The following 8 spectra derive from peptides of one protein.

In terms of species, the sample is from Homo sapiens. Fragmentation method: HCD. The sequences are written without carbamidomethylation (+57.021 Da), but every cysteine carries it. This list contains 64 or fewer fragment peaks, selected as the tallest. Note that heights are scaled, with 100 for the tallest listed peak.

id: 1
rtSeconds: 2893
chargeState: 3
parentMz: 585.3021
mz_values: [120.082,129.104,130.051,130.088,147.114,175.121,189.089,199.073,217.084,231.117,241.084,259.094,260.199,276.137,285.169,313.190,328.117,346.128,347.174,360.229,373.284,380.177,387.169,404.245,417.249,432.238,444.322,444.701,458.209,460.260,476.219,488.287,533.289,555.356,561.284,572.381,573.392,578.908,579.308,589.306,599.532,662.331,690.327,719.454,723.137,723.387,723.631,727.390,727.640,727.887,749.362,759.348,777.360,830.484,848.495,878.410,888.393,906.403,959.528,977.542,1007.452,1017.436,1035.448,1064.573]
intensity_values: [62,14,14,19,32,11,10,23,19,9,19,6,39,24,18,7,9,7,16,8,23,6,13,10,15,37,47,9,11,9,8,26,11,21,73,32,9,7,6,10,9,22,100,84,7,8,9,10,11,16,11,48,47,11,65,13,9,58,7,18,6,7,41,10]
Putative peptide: RQFEESEEFQALLK
Estimated confidence: very high, 99%
Peaks accounted for:
  147.114 y1
  260.199 y2
  373.284 y3
  444.322 y4
  572.381 y5
  719.454 y6
  360.229 y6++
  848.495 y7
  977.542 y8
  1064.573 y9
  285.169 b2
  432.238 b3
  561.284 b4
  690.327 b5
  777.360 b6
  906.403 b7
  1035.448 b8
  129.104 y1-H2O
  130.088 y1-NH3
  555.356 y5-NH3
  830.484 y7-H2O
  959.528 y8-H2O
  759.348 b6-H2O
  380.177 b6-H2O++
  888.393 b7-H2O
  444.701 b7-H2O++
  1017.436 b8-H2O
  404.245 a3
  533.289 a4
  662.331 a5
  749.362 a6
  878.410 a7
  1007.452 a8
  189.089 int(ES-CO)
  199.073 int(ES-H2O)
  217.084 int(ES)
  241.084 int(EE-H2O)
  259.094 int(EE)
  276.137 int(QF)
  313.190 int(QAL)
  328.117 int(EES-H2O)
  346.128 int(EES)
  347.174 int(FQA)
  460.260 int(FQAL)
  476.219 int(EFQA)
  120.082 immonium F

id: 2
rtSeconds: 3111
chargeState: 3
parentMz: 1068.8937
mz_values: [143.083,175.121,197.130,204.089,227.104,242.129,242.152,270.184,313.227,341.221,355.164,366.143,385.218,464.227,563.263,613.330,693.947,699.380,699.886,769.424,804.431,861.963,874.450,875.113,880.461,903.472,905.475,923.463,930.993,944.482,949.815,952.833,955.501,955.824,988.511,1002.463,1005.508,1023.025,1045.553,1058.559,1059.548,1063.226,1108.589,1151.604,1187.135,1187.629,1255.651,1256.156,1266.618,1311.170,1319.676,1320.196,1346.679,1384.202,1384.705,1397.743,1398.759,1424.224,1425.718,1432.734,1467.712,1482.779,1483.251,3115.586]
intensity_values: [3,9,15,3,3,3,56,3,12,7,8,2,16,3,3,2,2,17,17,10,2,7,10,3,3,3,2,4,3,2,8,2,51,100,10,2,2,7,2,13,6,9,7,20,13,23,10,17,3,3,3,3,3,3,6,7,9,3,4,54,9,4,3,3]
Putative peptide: AAVVPEQHASVAGQHPLDWLLTDRGPFHR
Estimated confidence: very high, 99%
Peaks accounted for:
  175.121 y1
  613.330 y5
  769.424 y6
  385.218 y6++
  1397.743 y11
  699.380 y11++
  861.963 y14++
  1023.025 y17++
  1058.559 y18++
  1151.604 y20++
  1187.135 y21++
  1255.651 y22++
  1319.676 y23++
  1384.202 y24++
  1432.734 y25++
  143.083 b2
  242.152 b3
  341.221 b4
  903.472 b9
  804.431 y13-H2O++
  1311.170 y23-NH3++
  1424.224 y25-NH3++
  3115.586 y28-H2O
  988.511 b19-H2O++
  313.227 a4
  1063.226 precursor-NH3+++
  197.130 int(VP)
  227.104 int(PE)
  270.184 int(AVV)
  355.164 int(PEQ)
  563.263 int(PEQHA)
  699.886 y11++ 13C
  1187.629 y21++ 13C
  1256.156 y22++ 13C
  1384.705 y24++ 13C

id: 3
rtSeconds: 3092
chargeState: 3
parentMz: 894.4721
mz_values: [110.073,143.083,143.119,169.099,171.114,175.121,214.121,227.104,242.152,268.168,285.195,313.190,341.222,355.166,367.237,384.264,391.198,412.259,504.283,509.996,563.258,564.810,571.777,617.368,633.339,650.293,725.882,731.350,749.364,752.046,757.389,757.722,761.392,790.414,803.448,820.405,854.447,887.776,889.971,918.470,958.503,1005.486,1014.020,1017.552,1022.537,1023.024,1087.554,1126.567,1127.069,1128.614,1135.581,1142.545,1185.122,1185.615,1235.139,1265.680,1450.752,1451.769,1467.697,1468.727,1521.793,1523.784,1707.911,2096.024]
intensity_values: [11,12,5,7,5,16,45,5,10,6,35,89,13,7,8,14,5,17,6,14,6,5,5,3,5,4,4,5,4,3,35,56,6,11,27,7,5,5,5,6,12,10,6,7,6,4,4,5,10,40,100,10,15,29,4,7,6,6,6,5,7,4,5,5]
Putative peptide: AAAVVPEQHASVAGQHPLDWLLTDR
Estimated confidence: very high, 99%
Peaks accounted for:
  175.121 y1
  391.198 y3
  504.283 y4
  617.368 y5
  803.448 y6
  918.470 y7
  1128.614 y9
  564.810 y9++
  1265.680 y10
  633.339 y10++
  1450.752 y12
  725.882 y12++
  1521.793 y13
  1707.911 y15
  854.447 y15++
  889.971 y16++
  958.503 y17++
  1022.537 y18++
  1135.581 y20++
  1185.122 y21++
  143.083 b2
  214.121 b3
  313.190 b4
  412.259 b5
  1014.020 y18-NH3++
  1126.567 y20-H2O++
  1127.069 y20-NH3++
  285.195 a4
  384.264 a5
  143.119 int(AV-CO)
  171.114 int(AV)
  227.104 int(PE)
  242.152 int(AAV)
  341.222 int(AAVV)
  355.166 int(PEQ)
  367.237 int(AVVP)
  563.258 int(PEQHA)
  650.293 int(PEQHAS)
  110.073 immonium H
  1185.615 y21++ 13C

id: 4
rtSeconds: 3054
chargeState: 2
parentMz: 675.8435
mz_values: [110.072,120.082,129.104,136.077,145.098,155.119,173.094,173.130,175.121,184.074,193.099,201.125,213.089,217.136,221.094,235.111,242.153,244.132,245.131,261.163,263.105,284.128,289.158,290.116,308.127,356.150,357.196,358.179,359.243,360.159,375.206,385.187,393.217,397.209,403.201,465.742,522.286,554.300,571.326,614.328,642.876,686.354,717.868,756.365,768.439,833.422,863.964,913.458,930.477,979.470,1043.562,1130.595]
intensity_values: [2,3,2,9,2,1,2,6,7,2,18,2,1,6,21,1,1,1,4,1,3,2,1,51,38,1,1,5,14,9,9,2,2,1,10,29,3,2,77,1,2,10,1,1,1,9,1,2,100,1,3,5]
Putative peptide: GYSLPFDPDAIR
Estimated confidence: very high, 99%
Peaks accounted for:
  175.121 y1
  359.243 y3
  571.326 y5
  686.354 y6
  833.422 y7
  930.477 y8
  465.742 y8++
  1043.562 y9
  522.286 y9++
  1130.595 y10
  221.094 b2
  308.127 b3
  554.300 y5-NH3
  913.458 y8-NH3
  290.116 b3-H2O
  403.201 b4-H2O
  193.099 a2
  173.130 int(SL-CO)
  201.125 int(SL)
  213.089 int(DP)
  217.136 int(PF-CO)
  235.111 int(FD-CO)
  245.131 int(PF)
  263.105 int(FD)
  284.128 int(PDA)
  360.159 int(PFD)
  397.209 int(PDAI)
  120.082 immonium F
  136.077 immonium Y

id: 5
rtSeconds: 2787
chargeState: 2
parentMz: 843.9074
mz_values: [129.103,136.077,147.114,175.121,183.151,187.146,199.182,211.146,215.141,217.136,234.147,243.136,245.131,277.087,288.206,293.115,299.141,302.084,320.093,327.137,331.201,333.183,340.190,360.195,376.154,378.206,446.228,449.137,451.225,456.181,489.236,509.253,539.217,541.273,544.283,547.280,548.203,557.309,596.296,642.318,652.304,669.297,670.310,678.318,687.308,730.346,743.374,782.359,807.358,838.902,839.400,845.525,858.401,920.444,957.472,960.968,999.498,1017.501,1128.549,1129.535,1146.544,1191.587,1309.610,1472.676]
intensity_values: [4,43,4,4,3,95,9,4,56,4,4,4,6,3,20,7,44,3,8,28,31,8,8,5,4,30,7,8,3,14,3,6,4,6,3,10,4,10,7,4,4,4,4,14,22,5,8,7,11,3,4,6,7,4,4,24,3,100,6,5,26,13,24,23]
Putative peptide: TIYYEPLEMTDPSK
Estimated confidence: very high, 99%
Peaks accounted for:
  147.114 y1
  234.147 y2
  331.201 y3
  446.228 y4
  547.280 y5
  678.318 y6
  807.358 y7
  920.444 y8
  1017.501 y9
  509.253 y9++
  1146.544 y10
  1309.610 y11
  1472.676 y12
  215.141 b2
  378.206 b3
  541.273 b4
  670.310 b5
  129.103 y1-H2O
  999.498 y9-H2O
  360.195 b3-H2O
  652.304 b5-H2O
  187.146 a2
  642.318 a5
  183.151 int(PL-CO)
  211.146 int(PL)
  243.136 int(LE)
  293.115 int(YE)
  299.141 int(YY-CO)
  327.137 int(YY)
  340.190 int(EPL)
  456.181 int(YYE)
  687.308 int(PLEMTD)
  136.077 immonium Y

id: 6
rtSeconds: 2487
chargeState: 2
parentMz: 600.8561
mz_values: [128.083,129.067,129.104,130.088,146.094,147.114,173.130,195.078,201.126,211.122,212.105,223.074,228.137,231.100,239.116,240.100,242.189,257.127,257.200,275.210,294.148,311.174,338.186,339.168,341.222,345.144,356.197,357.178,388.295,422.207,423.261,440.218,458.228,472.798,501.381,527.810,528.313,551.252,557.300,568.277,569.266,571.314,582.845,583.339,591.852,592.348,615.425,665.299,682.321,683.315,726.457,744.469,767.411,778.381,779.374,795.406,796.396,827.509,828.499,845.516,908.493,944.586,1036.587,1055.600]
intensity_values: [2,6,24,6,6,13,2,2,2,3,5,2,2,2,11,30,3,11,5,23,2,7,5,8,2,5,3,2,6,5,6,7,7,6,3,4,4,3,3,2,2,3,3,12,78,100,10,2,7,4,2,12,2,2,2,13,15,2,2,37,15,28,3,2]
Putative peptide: QQVTENLIKK
Estimated confidence: very high, 99%
Peaks accounted for:
  147.114 y1
  275.210 y2
  388.295 y3
  501.381 y4
  615.425 y5
  744.469 y6
  845.516 y7
  423.261 y7++
  944.586 y8
  472.798 y8++
  257.127 b2
  356.197 b3
  129.104 y1-H2O
  130.088 y1-NH3
  257.200 y2-H2O
  726.457 y6-H2O
  827.509 y7-H2O
  528.313 y9-NH3++
  239.116 b2-H2O
  240.100 b2-NH3
  338.186 b3-H2O
  339.168 b3-NH3
  440.218 b4-NH3
  568.277 b5-H2O
  569.266 b5-NH3
  682.321 b6-H2O
  795.406 b7-H2O
  796.396 b7-NH3
  908.493 b8-H2O
  1036.587 b9-H2O
  591.852 precursor-H2O++
  592.348 precursor-NH3++
  173.130 int(VT-CO)
  201.126 int(VT)
  228.137 int(QV)
  231.100 int(TE)
  242.189 int(IK)
  341.222 int(NLI)
  345.144 int(TEN)
  357.178 int(ENL)
  458.228 int(QVTE)

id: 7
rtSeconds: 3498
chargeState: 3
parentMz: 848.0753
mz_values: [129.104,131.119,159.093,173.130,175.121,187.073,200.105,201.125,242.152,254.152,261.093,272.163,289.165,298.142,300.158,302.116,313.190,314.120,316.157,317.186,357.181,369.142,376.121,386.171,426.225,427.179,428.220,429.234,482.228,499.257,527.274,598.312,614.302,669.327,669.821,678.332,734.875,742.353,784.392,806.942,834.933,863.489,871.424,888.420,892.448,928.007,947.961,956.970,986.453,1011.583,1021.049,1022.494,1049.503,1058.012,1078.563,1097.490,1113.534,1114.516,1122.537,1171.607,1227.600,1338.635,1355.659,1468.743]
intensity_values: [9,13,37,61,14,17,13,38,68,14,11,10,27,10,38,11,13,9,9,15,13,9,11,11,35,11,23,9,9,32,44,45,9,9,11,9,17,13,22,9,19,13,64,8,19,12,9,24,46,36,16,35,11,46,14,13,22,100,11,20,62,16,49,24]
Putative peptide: ADIQAMEDSLLQIQDSWATHNR
Estimated confidence: very high, 99%
Peaks accounted for:
  175.121 y1
  289.165 y2
  426.225 y3
  527.274 y4
  598.312 y5
  784.392 y6
  871.424 y7
  986.453 y8
  1114.516 y9
  1227.600 y10
  614.302 y10++
  1355.659 y11
  678.332 y11++
  1468.743 y12
  734.875 y12++
  834.933 y14++
  892.448 y15++
  956.970 y16++
  1022.494 y17++
  1058.012 y18++
  187.073 b2
  300.158 b3
  428.220 b4
  499.257 b5
  1097.490 y9-NH3
  1338.635 y11-NH3
  669.327 y11-H2O++
  669.821 y11-NH3++
  947.961 y16-H2O++
  1049.503 y18-NH3++
  1113.534 y19-NH3++
  482.228 b5-NH3
  272.163 a3
  173.130 int(SL-CO)
  200.105 int(QA)
  201.125 int(SL)
  242.152 int(IQ)
  261.093 int(ME)
  313.190 int(IQA)
  357.181 int(DIQ)
  376.121 int(MED)
  159.093 immonium W

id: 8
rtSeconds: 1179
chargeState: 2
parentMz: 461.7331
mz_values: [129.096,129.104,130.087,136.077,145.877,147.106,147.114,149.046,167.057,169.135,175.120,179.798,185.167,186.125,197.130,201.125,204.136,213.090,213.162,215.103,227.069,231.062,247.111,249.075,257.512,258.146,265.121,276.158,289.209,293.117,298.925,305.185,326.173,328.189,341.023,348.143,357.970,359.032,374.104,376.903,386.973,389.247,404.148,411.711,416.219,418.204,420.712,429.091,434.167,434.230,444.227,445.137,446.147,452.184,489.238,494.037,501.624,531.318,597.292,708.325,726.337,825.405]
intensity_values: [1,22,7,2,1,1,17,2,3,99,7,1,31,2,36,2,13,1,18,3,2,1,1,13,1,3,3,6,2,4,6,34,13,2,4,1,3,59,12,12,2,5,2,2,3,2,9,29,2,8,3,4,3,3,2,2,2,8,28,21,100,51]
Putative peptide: PVEYETGK
Estimated confidence: very high, 99%
Peaks accounted for:
  147.114 y1
  204.136 y2
  305.185 y3
  434.230 y4
  597.292 y5
  726.337 y6
  825.405 y7
  197.130 b2
  326.173 b3
  489.238 b4
  129.104 y1-H2O
  130.087 y1-NH3
  186.125 y2-H2O
  416.219 y4-H2O
  708.325 y6-H2O
  169.135 a2
  265.121 int(EY-CO)
  293.117 int(EY)
  136.077 immonium Y

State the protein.
BMP/retinoic acid-inducible neural-specific protein 2 (BRINP2, Q9C0B6).

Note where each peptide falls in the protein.
AAAVVPEQHASVAGQHPLDWLLTDR (38-62), AAVVPEQHASVAGQHPLDWLLTDRGPFHR (39-67), QQVTENLIKK (132-141), ADIQAMEDSLLQIQDSWATHNR (311-332), RQFEESEEFQALLK (332-345), TIYYEPLEMTDPSK (660-673), GYSLPFDPDAIR (687-698), PVEYETGK (773-780).

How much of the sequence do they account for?
Sequence coverage: 109/783 residues, 14%.